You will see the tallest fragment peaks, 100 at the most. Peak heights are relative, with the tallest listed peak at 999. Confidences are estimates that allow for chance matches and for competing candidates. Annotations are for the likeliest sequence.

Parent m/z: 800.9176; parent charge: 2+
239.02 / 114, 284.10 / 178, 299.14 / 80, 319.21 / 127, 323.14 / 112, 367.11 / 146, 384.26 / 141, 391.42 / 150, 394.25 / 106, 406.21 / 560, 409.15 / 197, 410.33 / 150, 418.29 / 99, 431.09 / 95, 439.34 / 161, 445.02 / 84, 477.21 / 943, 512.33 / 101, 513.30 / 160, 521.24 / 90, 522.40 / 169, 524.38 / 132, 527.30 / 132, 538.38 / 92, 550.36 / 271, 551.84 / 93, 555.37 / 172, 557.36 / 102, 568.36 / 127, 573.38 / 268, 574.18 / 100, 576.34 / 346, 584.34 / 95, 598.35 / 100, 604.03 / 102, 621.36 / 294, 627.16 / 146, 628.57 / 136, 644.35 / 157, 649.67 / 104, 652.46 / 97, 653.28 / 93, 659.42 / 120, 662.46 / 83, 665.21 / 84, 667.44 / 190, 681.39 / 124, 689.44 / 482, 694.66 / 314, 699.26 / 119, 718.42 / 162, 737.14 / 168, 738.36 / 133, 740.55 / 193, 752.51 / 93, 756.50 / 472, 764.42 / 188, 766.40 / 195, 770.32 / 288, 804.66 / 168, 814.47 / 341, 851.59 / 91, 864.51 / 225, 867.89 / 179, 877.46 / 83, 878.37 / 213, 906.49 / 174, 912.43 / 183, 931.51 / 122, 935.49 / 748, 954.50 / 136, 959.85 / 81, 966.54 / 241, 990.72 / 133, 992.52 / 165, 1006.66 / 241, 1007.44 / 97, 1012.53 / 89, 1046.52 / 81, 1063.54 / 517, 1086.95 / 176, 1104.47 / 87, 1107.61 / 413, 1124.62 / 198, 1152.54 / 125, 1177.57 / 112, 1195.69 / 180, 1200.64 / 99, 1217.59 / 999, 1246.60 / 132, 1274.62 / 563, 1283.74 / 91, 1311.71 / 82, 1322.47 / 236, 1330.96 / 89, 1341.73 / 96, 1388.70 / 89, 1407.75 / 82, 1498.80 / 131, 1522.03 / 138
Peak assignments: {"y3 +GSR": 319.21, "y4 +S": 406.21, "y5 +A": 477.21, "y6 +V": 576.34, "y7 +L": 689.44, "y9 +MD": 935.49, "y10 +A": 1006.66, "y11 +G": 1063.54, "y13 +PG": 1217.59, "y14 +G": 1274.62, "y15 +N": 1388.70, "y15(2+)": 694.66, "b4": 384.26, "b6 +PG": 538.38, "b10": 912.43, "b12 +LV": 1124.62, "b13 +A": 1195.69, "y11-NH3": 1046.52, "b6-NH3": 521.24, "b12-NH3": 1107.61, "b13-H2O": 1177.57, "a3": 299.14}
Suggested sequence: LVNGPGGAMDLVASGSR
Assignment confidence: 99%
Molecular formula: C66H113N21O23S | Calculated mass: 1599.8039 Da | Precursor mass error: +10.5 ppm | Share of listed intensity explained: 40% | Bond coverage: 11 of 16 | Taxon: Leishmania donovani | Neutral mass: 1599.821 Da | Order taken from the database: L1-V2, P5-G6, M9-D10, G15-R17

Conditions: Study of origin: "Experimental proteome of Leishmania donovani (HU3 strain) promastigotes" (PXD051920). The sample under study is from Leishmania donovani. Recorded for this sample: strain: HU3; material: promastigote cells; time: mid-logarithmic growth phase; medium: RPMI with 10% fetal bovine serum and hemin. The enzyme used for digestion was trypsin. MS instrument: LTQ Orbitrap Velos. Low-resolution MS/MS; allow 0.5 m/z on fragment masses.